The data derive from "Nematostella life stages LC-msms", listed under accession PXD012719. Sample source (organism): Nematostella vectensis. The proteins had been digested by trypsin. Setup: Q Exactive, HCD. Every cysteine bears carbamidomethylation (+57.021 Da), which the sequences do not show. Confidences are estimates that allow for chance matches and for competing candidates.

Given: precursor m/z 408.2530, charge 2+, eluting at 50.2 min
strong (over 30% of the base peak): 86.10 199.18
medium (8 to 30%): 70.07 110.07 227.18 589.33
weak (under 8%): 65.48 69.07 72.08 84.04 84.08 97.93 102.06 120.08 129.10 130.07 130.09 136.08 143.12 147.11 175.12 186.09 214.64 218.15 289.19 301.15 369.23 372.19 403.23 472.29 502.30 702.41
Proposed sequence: ILSVNAAK, firm, 99%
PTMs: none
Molecular formula: C36H66N10O11
Calculated monoisotopic mass: 814.4913 Da
Cleavages seen: 7 of 7
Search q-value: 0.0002
Taxon: Nematostella vectensis
Observed mass: 814.491 Da
Order not shown by the fragments: none
Identified fragments: 147.11 [y(1)+], 218.15 [y(2)+], 289.19 [y(3)+], 403.23 [y(4)+], 502.30 [y(5)+], 589.33 [y(6)+], 702.41 [y(7)+], 227.18 [b(2)+], 129.10 [y(1)-H2O+], 130.09 [y(1)-NH3+], 199.18 [a(2)+], 186.09 [int. NA], 301.15 [int. SVN], 372.19 [int. SVNA], 72.08 [V immonium], 84.08 [K-NH3 immonium], 86.10 [L/I immonium]